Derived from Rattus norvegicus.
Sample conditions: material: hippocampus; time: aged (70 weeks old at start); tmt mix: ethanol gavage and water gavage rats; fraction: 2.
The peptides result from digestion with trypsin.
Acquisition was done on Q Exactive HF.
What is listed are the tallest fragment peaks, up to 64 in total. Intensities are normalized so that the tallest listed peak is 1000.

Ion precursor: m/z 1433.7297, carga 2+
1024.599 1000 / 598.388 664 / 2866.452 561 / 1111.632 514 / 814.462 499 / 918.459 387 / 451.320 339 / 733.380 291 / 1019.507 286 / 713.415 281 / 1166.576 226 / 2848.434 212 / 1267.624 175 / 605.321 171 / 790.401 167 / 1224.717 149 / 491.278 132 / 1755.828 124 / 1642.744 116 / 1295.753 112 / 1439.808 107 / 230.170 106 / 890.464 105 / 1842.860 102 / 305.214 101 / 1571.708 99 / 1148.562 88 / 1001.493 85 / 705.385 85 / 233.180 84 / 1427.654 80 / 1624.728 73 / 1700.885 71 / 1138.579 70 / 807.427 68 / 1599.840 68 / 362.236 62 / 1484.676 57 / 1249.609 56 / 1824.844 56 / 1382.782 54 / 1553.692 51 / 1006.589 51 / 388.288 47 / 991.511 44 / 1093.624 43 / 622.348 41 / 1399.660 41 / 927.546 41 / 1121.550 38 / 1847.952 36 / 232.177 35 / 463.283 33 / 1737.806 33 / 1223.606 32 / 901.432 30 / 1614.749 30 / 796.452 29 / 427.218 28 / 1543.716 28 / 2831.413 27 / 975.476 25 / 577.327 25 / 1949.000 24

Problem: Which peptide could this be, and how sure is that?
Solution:
- (+304.21)-GENQGQTFTC(+57.02)GSALSPITDFK(+304.21)	99%

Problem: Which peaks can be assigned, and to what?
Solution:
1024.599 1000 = y6 / 598.388 664 = y2 / 2866.452 561 = prec / 1111.632 514 = y7 / 814.462 499 = y4 / 918.459 387 = b6 / 451.320 339 = y1 / 733.380 291 = b4 / 1019.507 286 = b7 / 713.415 281 = y3 / 1166.576 226 = b8 / 2848.434 212 = n/a / 1267.624 175 = b9 / 605.321 171 = b3 / 790.401 167 = b5 / 1224.717 149 = y8 / 491.278 132 = b2 / 1755.828 124 = b14 / 1642.744 116 = b13 / 1295.753 112 = y9 / 1439.808 107 = y11 / 230.170 106 = n/a / 890.464 105 = a6 / 1842.860 102 = b15 / 305.214 101 = intact tag / 1571.708 99 = b12 / 1148.562 88 = b8-H2O / 1001.493 85 = b7-H2O / 705.385 85 = a4 / 233.180 84 = n/a / 1427.654 80 = b10 / 1624.728 73 = b13-H2O / 1700.885 71 = y13 / 1138.579 70 = a8 / 807.427 68 = n/a / 1599.840 68 = y12 / 362.236 62 = b1 / 1484.676 57 = b11 / 1249.609 56 = b9-H2O / 1824.844 56 = b15-H2O / 1382.782 54 = y10 / 1553.692 51 = b12-H2O / 1006.589 51 = y6-H2O / 388.288 47 = n/a / 991.511 44 = a7 / 1093.624 43 = y7-H2O / 622.348 41 = n/a / 1399.660 41 = a10 / 927.546 41 = y5 / 1121.550 38 = n/a / 1847.952 36 = y14 / 232.177 35 = n/a / 463.283 33 = a2 / 1737.806 33 = b14-H2O / 1223.606 32 = n/a / 901.432 30 = b6-NH3 / 1614.749 30 = a13 / 796.452 29 = y4-H2O / 427.218 28 = int PITD / 1543.716 28 = a12 / 2831.413 27 = n/a / 975.476 25 = n/a / 577.327 25 = a3 / 1949.000 24 = y15

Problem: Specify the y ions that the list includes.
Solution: y1, y2, y3, y4, y5, y6, y7, y8, y9, y10, y11, y12, y13, y14 and y15.

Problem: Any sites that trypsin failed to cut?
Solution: Missed cleavages: none.

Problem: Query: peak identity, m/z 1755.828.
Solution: The peak at m/z 1755.828 is b14: the first 14 residues (GENQGQTFTCGSAL), charge 1+.

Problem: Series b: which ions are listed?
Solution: b1, b2, b3, b4, b5, b6, b7, b8, b9, b10, b11, b12, b13, b14 and b15.